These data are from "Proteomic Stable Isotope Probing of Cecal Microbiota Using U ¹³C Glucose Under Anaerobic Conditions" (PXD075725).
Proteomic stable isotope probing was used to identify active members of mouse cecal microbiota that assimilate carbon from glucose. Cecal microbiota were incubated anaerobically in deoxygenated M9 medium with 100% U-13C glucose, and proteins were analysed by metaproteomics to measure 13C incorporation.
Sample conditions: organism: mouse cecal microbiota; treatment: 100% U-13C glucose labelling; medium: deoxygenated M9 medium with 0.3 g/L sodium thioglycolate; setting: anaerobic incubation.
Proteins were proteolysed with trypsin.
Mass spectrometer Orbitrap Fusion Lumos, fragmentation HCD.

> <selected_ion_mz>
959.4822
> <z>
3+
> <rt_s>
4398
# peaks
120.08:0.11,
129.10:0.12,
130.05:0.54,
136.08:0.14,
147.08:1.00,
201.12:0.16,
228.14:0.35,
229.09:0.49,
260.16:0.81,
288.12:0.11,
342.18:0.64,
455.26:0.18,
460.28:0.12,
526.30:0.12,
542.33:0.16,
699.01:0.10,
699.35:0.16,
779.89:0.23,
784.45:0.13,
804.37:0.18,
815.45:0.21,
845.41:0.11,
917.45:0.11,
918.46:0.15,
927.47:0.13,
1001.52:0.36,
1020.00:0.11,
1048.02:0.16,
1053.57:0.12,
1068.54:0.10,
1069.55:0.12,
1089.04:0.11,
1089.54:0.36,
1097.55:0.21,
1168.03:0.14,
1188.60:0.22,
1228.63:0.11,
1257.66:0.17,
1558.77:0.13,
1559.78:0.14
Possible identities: {"RSQWIIGGDGASYDIGFGGLDHVIASGK": "60%", "something else": "40%"}
Observed mass: 2875.425 Da
Peak assignments:
ion	m/z
F immonium	120.08
y1-H2O	129.10
Y immonium	136.08
b6	784.45
y11	1053.57
b12	1228.63
y13	1257.66